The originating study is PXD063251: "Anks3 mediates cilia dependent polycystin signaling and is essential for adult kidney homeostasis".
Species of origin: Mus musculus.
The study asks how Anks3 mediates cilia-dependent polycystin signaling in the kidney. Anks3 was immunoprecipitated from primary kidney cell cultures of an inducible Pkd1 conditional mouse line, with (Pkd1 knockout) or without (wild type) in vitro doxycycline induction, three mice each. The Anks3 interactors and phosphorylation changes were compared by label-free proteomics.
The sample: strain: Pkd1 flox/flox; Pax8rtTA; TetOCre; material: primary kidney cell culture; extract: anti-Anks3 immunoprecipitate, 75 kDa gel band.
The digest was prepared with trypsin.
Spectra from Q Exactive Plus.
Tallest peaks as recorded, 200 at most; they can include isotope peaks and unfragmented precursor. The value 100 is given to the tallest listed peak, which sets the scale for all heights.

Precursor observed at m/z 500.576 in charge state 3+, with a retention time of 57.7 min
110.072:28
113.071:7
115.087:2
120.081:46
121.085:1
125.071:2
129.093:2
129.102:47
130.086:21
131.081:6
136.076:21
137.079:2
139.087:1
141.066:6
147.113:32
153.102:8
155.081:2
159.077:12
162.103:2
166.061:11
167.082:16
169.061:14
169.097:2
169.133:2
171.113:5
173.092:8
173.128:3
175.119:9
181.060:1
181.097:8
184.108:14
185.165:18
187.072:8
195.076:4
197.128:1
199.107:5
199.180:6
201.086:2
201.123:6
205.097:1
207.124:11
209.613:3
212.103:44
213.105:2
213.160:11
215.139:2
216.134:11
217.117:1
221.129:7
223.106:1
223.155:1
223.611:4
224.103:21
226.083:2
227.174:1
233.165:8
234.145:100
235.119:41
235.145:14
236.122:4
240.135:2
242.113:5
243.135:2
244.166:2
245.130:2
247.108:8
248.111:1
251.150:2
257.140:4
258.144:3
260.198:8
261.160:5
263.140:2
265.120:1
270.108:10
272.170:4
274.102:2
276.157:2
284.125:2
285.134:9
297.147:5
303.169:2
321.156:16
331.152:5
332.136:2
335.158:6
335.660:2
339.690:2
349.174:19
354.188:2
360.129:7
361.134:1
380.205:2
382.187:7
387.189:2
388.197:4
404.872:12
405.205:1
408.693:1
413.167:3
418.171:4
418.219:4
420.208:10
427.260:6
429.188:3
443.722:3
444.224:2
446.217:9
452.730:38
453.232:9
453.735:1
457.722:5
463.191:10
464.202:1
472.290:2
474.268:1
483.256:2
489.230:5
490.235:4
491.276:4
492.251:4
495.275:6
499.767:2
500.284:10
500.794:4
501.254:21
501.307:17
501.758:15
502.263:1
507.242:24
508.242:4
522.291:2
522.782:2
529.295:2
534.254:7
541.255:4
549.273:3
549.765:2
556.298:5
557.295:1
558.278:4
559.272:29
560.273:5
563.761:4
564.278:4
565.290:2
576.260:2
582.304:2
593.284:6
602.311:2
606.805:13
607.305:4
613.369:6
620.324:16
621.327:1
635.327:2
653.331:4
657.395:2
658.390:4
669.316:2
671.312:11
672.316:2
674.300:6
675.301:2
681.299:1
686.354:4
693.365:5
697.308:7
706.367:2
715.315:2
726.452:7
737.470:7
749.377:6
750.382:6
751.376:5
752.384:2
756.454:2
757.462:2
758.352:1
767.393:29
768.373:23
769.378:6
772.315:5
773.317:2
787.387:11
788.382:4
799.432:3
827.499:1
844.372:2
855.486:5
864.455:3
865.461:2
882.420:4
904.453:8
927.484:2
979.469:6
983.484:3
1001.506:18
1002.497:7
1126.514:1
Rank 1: EGTPNPHFLSADSK (0.99)
Elemental formula: C65H98N18O23
Calculated mass: 1498.7052 Da
Intensity explained: 54%
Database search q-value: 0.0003
Protein match: Ankyrin repeat and SAM domain-containing protein 3 (Anks3, Q9CZK6)
Order taken from the database: E1-G2
Peak annotations: 110.072 H immonium, 120.081 F immonium, 121.085 F immonium isotope, 129.102 y1-H2O, 130.086 y1-NH3, 147.113 y1, 159.077 a2, 169.061 b2-H2O, 171.113 int(TP-CO), 173.128 int(LS-CO), 181.097 int(TP-H2O), 184.108 int(PN-CO), 187.072 b2, 199.107 int(TP), 201.123 int(LS), 207.124 int(PH-CO), 212.103 int(PN), 213.105 int(PN) isotope, 216.134 y2-H2O, 217.117 y2-NH3, 233.165 int(FL-CO), 234.145 y2, 235.119 int(PH), 236.122 int(PH) isotope, 257.140 int(HF-CO), 261.160 int(FL), 270.108 b3-H2O, 274.102 int(SAD), 285.134 int(HF), 349.174 y3, 361.134 int(SADS), 382.187 int(PHF), 387.189 int(LSAD), 404.872 y11(3+), 405.205 y11(3+) isotope, 420.208 y4, 443.722 y8-H2O(2+), 444.224 y8-H2O(2+) isotope, 446.217 int(PNPH), 452.730 y8(2+), 453.232 y8(2+) isotope, 453.735 y8(2+) 2nd isotope, 489.230 y5-H2O, 492.251 y9-H2O(2+), 495.275 int(PHFL), 507.242 y5, 508.242 y5 isotope, 549.273 y10-H2O(2+), 549.765 y10-NH3(2+), 558.278 y10(2+), 582.304 int(PHFLS), 593.284 int(PNPHF), 602.311 y6-H2O, 606.805 y11(2+), 607.305 y11(2+) isotope, 620.324 y6, 621.327 y6 isotope, 706.367 int(PNPHFL), 715.315 b7-H2O, 749.377 y7-H2O, 767.393 y7, 904.453 y8, 1001.506 y9